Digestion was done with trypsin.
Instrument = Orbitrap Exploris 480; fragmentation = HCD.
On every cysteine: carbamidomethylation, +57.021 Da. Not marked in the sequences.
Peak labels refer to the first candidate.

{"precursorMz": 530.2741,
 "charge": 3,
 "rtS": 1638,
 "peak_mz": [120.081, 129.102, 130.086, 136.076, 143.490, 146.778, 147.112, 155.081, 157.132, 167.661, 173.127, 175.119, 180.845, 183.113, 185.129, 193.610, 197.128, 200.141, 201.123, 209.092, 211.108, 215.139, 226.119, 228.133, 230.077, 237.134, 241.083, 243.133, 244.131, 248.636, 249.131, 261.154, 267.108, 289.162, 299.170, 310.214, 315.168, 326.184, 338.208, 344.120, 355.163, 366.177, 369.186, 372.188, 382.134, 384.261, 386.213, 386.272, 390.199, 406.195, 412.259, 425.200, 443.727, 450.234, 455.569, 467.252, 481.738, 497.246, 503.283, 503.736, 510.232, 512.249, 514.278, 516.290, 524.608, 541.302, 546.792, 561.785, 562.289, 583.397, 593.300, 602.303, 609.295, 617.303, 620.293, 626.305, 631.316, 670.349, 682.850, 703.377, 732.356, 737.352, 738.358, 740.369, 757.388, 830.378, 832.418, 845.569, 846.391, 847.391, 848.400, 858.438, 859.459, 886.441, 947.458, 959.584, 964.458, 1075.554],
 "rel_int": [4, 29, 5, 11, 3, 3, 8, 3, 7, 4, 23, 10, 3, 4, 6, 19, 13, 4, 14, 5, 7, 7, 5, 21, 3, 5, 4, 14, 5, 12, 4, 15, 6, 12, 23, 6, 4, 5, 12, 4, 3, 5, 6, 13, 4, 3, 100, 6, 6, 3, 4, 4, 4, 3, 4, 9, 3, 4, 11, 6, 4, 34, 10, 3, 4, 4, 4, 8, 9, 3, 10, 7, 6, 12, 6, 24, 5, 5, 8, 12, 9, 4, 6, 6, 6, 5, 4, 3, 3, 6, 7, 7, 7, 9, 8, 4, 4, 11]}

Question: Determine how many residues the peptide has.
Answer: 14 amino acid residues.

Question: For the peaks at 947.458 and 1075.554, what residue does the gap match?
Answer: Subtraction gives 128.096, which matches the residue mass of lysine (K) (128.095).

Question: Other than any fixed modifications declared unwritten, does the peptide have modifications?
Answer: Yes, the peptide is modified: cyclisation to pyroglutamate on the N-terminus.

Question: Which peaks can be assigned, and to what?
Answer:
175.119 → y1 +R
289.162 → y3 +GG
386.213 → y4 +P
193.610 → y4(2+)
514.278 → y5 +Q
757.388 → y7 +DK
886.441 → y8 +E
443.727 → y8(2+)
512.249 → y9(2+) +H
561.785 → y10(2+) +V
626.305 → y11(2+) +E
682.850 → y12(2+) +I
455.569 → y12(3+)
338.208 → b3 +(pyro)-QLI
467.252 → b4 +E
703.377 → b6 +VH
832.418 → b7 +E
947.458 → b8 +D
1075.554 → b9 +K
602.303 → b10(2+) +Q
369.186 → y4-17
497.246 → y5-17
249.131 → y5-17(2+)
740.369 → y7-17
503.736 → y9-17(2+)
617.303 → y11-18(2+)
593.300 → b10-18(2+)
670.349 → b12-18(2+)
197.128 → a2
310.214 → a3
524.608 → prec-17(3+)
155.081 → int(PG)
215.139 → int(IE-28)
226.119 → int(QP)
237.134 → int(VH)
243.133 → int(IE)
244.131 → int(DK)
267.108 → int(HE)
366.177 → int(EVH)
372.188 → int(DKQ)
382.134 → int(HED)
510.232 → int(HEDK)
562.289 → y10(2+) isotope

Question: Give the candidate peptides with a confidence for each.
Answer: (pyro)-QLIEVHEDKQPGGR (very high, 99%)